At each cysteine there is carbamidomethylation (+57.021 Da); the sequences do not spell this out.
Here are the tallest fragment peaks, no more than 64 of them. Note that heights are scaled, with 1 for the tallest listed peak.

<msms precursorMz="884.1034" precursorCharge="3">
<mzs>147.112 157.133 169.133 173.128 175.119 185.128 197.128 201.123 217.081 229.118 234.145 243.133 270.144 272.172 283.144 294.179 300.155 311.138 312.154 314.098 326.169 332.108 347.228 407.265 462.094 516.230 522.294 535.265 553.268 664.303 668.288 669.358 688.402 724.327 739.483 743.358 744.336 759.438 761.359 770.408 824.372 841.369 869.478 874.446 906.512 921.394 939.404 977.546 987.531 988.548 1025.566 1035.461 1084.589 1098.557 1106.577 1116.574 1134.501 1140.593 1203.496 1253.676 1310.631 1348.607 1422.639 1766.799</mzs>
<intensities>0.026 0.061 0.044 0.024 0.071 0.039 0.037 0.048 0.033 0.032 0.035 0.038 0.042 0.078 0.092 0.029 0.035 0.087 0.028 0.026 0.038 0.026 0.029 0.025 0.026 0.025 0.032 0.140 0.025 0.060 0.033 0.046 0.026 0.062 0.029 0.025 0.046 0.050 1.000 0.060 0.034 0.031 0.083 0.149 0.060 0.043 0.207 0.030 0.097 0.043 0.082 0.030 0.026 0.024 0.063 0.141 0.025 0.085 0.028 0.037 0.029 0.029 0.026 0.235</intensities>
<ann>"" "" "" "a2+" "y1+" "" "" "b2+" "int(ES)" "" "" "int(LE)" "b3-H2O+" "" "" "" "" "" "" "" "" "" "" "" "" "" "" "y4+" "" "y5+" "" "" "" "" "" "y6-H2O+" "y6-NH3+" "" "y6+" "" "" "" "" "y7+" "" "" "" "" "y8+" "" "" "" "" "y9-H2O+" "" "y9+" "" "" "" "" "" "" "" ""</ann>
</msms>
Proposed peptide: LSSLEEFMAANNNLELIPESLCR
Conf.: 90%
PTMs: only the fixed ones
Molecular formula: C113H184N30O39S2
Calculated mass: 2649.2778 Da
Error: +4.0 ppm
Intensity explained: 45%
Backbone bonds with an ion: 8 of 22
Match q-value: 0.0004
Observed mass: 2649.288 Da
Order taken from the database: L1-S2, S3-L14, S20-C22

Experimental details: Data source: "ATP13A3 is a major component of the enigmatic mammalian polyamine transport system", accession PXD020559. Organism of origin: Cricetulus griseus. The peptides come from proteins digested with trypsin. Tandem mass spectra were obtained on Q Exactive HF. The software merged each recognised isotope cluster into one peak at charge 1.